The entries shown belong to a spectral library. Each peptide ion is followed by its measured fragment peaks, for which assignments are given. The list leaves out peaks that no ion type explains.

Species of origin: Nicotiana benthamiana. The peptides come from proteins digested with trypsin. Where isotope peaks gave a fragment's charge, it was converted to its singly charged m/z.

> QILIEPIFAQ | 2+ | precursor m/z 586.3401
101.071 = 8 = a1+
120.081 = 66 = imm. F
130.050 = 42 = y1-NH3+
147.076 = 100 = y1+
183.149 = 10 = internal PI-CO
201.087 = 15 = y2-NH3+
211.144 = 9 = internal PI
214.155 = 13 = a2+
218.113 = 50 = y2+
219.113 = 6 = internal FA
227.176 = 6 = internal IL
242.150 = 13 = b2+
338.204 = 10 = b3-NH3+
355.234 = 16 = b3+
358.213 = 8 = internal PIF
365.182 = 10 = y3+
429.249 = 6 = internal PIFA
451.289 = 8 = b4-NH3+
468.318 = 7 = b4+
575.318 = 6 = y5+
579.351 = 10 = b5-H2O+
597.360 = 19 = b5+
694.413 = 9 = b6+
789.484 = 10 = b7-H2O+
807.496 = 17 = b7+
Confidence in the match: confident, 99%

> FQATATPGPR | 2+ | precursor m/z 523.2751
101.071 = 15 = imm. Q
120.081 = 91 = imm. F
175.119 = 45 = y1+
256.129 = 31 = internal TPG
259.108 = 14 = b2-NH3+
276.134 = 45 = b2+
426.246 = 18 = y4+
598.331 = 16 = y6+
699.378 = 42 = y7+
770.415 = 100 = y8+
880.463 = 13 = y9-H2O+
881.444 = 25 = y9-NH3+
Confidence in the match: confident, 99%

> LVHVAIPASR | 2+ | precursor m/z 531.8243
110.071 = 30 = imm. H
175.119 = 31 = y1+
185.165 = 21 = a2+
209.140 = 14 = internal VH-CO
237.135 = 18 = internal VH
350.219 = 33 = b3+
430.241 = 15 = y4+
449.287 = 8 = b4+
543.325 = 9 = y5+
614.361 = 71 = y6+
713.430 = 49 = y7+
850.489 = 100 = y8+
1062.641 = 24 = prec+
Confidence in the match: confident, 99%

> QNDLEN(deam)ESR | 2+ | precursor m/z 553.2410
101.071 = 17 = a1+
102.055 = 3 = imm. E
175.119 = 11 = y1+
201.123 = 9 = internal DL-CO
225.098 = 9 = b2-H2O+
226.082 = 22 = b2-NH3+
229.118 = 3 = internal DL
243.109 = 7 = b2+
243.133 = 3 = internal LE
245.124 = 3 = y2-NH3+
262.151 = 35 = y2+
340.124 = 8 = b3-H2O+
341.109 = 36 = b3-NH3+
358.135 = 5 = b3+
373.182 = 4 = y3-H2O+
391.193 = 25 = y3+
454.190 = 9 = b4-NH3+
506.220 = 68 = y4+
617.251 = 25 = y5-H2O+
635.262 = 100 = y5+
697.277 = 8 = b6-H2O+
748.345 = 37 = y6+
826.319 = 7 = b7-H2O+
863.373 = 52 = y7+
960.391 = 3 = y8-NH3+
977.415 = 21 = y8+
Confidence in the match: confident, 99%